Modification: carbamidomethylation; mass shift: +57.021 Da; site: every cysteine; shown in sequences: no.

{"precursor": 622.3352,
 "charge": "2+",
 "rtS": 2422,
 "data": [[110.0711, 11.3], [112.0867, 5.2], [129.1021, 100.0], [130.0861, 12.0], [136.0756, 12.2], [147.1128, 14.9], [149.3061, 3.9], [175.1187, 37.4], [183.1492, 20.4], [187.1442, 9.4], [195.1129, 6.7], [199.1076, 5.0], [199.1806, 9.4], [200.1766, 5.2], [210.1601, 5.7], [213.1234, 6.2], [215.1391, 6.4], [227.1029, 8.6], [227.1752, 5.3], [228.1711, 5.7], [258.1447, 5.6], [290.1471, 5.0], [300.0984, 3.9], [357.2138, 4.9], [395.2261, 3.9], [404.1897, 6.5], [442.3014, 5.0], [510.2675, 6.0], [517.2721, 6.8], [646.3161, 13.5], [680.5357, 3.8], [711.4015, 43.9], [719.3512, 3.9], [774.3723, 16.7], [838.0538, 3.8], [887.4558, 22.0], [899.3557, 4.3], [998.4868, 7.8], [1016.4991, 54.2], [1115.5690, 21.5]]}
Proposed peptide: KVELQELNDR
Match probability: 99%
Monoisotopic mass: 1242.6568 Da | Intensity explained: 41%
Fragment matches: {"y8": 1016.4991, "y1": 175.1187, "y7": 887.4558, "y9": 1115.5690, "y6": 774.3723, "y5": 646.3161, "y8-H2O": 998.4868, "y4": 517.2721, "y3": 404.1897, "b2-H2O": 210.1601, "b2": 228.1711, "a2": 200.1766, "imm R-NH3": 112.0867, "y2": 290.1471, "b3": 357.2138}

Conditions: Sample: Homo sapiens. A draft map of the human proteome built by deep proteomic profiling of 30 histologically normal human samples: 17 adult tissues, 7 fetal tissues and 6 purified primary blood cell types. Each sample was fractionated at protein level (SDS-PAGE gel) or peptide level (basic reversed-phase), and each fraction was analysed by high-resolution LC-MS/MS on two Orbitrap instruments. Sample details: clinical group: histologically normal; time: adult; material: rectum; extract: basic reversed-phase peptide fractionation; method: basic reversed-phase fractionation, LTQ Orbitrap Elite; fraction: 14. Tandem mass spectra were obtained by HCD.